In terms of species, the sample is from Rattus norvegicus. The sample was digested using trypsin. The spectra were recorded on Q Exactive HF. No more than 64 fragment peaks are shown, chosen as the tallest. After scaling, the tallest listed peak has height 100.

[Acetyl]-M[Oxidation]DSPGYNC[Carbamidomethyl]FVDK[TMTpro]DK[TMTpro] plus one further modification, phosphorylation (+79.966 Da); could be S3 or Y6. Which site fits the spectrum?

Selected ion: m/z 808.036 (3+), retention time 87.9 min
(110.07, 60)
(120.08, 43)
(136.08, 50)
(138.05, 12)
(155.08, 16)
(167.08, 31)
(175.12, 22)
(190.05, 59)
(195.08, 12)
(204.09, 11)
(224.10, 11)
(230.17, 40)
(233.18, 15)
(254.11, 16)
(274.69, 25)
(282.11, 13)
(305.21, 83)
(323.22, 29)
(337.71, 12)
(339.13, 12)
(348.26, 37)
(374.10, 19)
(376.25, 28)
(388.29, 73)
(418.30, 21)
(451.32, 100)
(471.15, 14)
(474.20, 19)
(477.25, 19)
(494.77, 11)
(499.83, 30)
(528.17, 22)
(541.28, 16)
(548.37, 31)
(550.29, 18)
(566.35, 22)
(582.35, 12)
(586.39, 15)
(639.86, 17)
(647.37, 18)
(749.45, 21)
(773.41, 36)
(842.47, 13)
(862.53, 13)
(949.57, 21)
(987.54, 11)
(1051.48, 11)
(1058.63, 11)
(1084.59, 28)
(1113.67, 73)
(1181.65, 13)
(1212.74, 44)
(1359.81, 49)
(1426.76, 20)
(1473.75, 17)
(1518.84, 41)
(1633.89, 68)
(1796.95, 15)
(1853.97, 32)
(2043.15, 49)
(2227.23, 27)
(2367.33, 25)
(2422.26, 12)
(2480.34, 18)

On the basis of y9 at 1796.95 and y10 at 1853.97, the site that fits is S3, not Y6. The modification is assigned to S3: [Acetyl]-M[Oxidation]DS[Phospho]PGYNC[Carbamidomethyl]FVDK[TMTpro]DK[TMTpro].

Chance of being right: 99%
Labelled peaks:
* 451.32 = y1
* 305.21 = whole tag
* 1113.67 = y4
* 1633.89 = y8
* 190.05 = b1
* 136.08 = Imm-Y
* 1359.81 = y6
* 1212.74 = y5
* 120.08 = Imm-F
* 1853.97 = y10
* 499.83 = y3 2+
* 528.17 = b5-H3PO4
* 566.35 = y2
* 374.10 = b3-H3PO4
* 1796.95 = y9
* 471.15 = b4-H3PO4